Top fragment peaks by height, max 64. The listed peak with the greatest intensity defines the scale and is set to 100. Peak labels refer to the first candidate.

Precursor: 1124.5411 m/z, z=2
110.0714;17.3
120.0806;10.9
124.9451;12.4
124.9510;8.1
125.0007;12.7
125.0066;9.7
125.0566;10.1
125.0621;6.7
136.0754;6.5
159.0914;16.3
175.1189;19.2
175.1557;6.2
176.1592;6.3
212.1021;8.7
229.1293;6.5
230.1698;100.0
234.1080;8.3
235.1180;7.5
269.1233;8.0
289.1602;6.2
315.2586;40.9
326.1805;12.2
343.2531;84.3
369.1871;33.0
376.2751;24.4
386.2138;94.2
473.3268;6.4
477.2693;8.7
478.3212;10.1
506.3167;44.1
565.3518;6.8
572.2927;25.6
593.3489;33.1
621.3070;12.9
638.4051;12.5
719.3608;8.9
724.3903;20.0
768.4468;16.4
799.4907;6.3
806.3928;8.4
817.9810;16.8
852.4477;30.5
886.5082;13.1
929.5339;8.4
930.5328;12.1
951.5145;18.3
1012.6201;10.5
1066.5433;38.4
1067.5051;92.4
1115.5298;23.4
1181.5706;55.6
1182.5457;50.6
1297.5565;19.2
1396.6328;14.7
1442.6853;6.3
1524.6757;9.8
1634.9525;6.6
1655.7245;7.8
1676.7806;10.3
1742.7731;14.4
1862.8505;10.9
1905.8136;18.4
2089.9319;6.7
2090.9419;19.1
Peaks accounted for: y1 (175.1189) | y3 (289.1602) | y4 (386.2138) | y5 (572.2927) | y6 (719.3608) | y7 (806.3928) | y10 (1067.5051) | y12 (1297.5565) | y13 (1396.6328) | y14 (1524.6757) | y15 (1655.7245) | y17 (1905.8136) | b1 (343.2531) | b2 (506.3167) | b3 (593.3489) | b4 (724.3903) | b5 (852.4477) | b6 (951.5145) | b7 (1066.5433) | b8 (1181.5706) | b11 (1442.6853) | b13 (1676.7806) | b14 (1862.8505) | y4-NH3 (369.1871) | a1 (315.2586) | a2 (478.3212) | a3 (565.3518) | p-H2O++ (1115.5298) | int(PGG) (212.1021) | imm. F (120.0806) | imm. Y (136.0754) | imm. W (159.0914) | tag ion (230.1698)
Peptide matches:
#1 [TMT6plex]-LYSMQVDDGGFSFWPGGR, 0.99
Chemical formula: C100[13C]4H147N24[15N]O29S; Theoretical neutral mass: 2247.0622 Da; Matched intensity: 71%; Source protein: Alpha-2-macroglobulin family protein (E8L03_03960, A0ABX6NE97); Residues: 1412-1429; Taxon: Oceanidesulfovibrio marinus; Observed mass: 2247.068 Da; Residues the ladder does not order: G9-F11

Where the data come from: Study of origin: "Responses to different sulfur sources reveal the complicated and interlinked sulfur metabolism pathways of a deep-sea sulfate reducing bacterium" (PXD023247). The analysed material came from Oceanidesulfovibrio marinus. Sample details: run type: fraction series; strain: CS1; material: cells. The peptides result from digestion with trypsin. Note that the data were acquired on Q Exactive Plus with HCD fragmentation.